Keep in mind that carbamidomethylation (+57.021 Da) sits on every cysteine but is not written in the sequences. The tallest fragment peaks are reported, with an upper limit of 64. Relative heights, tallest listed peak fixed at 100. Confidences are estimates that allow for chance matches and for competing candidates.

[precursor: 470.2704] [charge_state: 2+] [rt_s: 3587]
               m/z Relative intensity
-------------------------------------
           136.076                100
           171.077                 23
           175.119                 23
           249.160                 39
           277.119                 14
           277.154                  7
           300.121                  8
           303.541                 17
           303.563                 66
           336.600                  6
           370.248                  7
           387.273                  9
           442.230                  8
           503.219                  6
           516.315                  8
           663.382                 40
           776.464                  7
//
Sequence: YLFELVR (0.99)
Modifications: none | Calculated mass: 938.5226 Da | Matched intensity: 66% | Cleavages seen: 5 of 6 | Source protein: Histidine-rich glycoprotein (hrg, A0A915VF08) | Protein positions: 49-55 | Protein's organism: Equus caballus | Precursor neutral mass: 938.526 Da | Cleavage: one end was not made by the enzyme
Peak labels:
ion	m/z
y1	175.119
y3	387.273
y4	516.315
y5	663.382
y6	776.464
b2	277.154
y3-NH3	370.248
a2	249.160
internal FE	277.119
Imm-Y	136.076

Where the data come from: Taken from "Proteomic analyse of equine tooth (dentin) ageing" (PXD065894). Source organism: Equus caballus. enzyme=trypsin. MS instrument: Q Exactive HF.